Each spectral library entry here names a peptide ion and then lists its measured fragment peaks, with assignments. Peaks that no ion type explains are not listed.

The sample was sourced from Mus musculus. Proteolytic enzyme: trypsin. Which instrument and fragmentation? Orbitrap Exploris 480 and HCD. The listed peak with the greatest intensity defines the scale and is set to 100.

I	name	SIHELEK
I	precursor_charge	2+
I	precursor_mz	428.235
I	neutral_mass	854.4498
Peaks
	102.056 = 9 Imm-E
	110.072 = 34 Imm-H
	129.103 = 47 y1-H2O+
	130.087 = 24 y1-NH3+
	147.114 = 29 y1+
	173.129 = 100 a2+
	201.125 = 7 b2+
	239.115 = 4 internal HE-CO
	258.145 = 7 y2-H2O+
	267.111 = 18 internal HE
	276.156 = 6 y2+
	320.172 = 6 b3-H2O+
	328.175 = 69 y5++
	338.184 = 11 b3+
	362.185 = 7 internal IHE-H2O
	380.197 = 11 internal IHE
	389.240 = 12 y3+
	419.228 = 5 prec-H2O++
	467.226 = 10 b4+
	500.276 = 6 y4-H2O+
	509.240 = 13 internal HELE
	518.283 = 18 y4+
	580.308 = 8 b5+
	637.333 = 5 y5-H2O+
	655.343 = 62 y5+
	709.347 = 10 b6+
END
Estimated confidence: firm

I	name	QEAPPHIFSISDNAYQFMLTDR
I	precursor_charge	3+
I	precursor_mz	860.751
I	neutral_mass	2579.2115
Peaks
	101.071 = 22 a1+
	110.072 = 41 Imm-H
	120.081 = 37 Imm-F
	136.076 = 79 Imm-Y
	175.120 = 43 y1+
	230.115 = 16 a2+
	258.110 = 24 b2+
	292.130 = 15 internal YQ
	321.655 = 23 b6-H2O++
	329.147 = 20 b3+
	378.199 = 12 b7-H2O++
	391.196 = 25 y3+
	504.280 = 37 y4+
	635.321 = 52 y5+
	652.820 = 13 b12-H2O++
	709.841 = 14 b13-H2O++
	710.343 = 18 b13-H2O++ isotope
	745.857 = 31 b14-NH3++
	756.377 = 15 b7-NH3+
	782.391 = 100 y6+
	893.426 = 23 y7-NH3+
	903.443 = 16 b8-NH3+
	910.450 = 85 y7+
	990.474 = 13 b9-NH3+
	1073.514 = 65 y8+
	1103.560 = 13 b10-NH3+
	1144.551 = 18 y9+
	1460.652 = 13 y12+
END
Estimated confidence: firm

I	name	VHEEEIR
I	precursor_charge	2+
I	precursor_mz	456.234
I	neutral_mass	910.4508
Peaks
	110.072 = 23 Imm-H
	158.093 = 3 y1-NH3+
	175.120 = 9 y1+
	209.141 = 11 a2+
	237.135 = 38 b2+
	239.114 = 2 internal HE-CO
	267.110 = 4 internal HE
	271.177 = 2 y2-NH3+
	288.204 = 18 y2+
	366.178 = 6 b3+
	396.155 = 1 internal HEE
	397.692 = 2 y6-H2O++
	406.700 = 100 y6++
	417.248 = 3 y3+
	447.231 = 2 prec-H2O++
	525.195 = 4 internal HEEE
	546.288 = 16 y4+
	624.262 = 4 b5+
	657.325 = 5 y5-H2O+
	675.333 = 73 y5+
	812.385 = 6 y6+
END
Estimated confidence: firm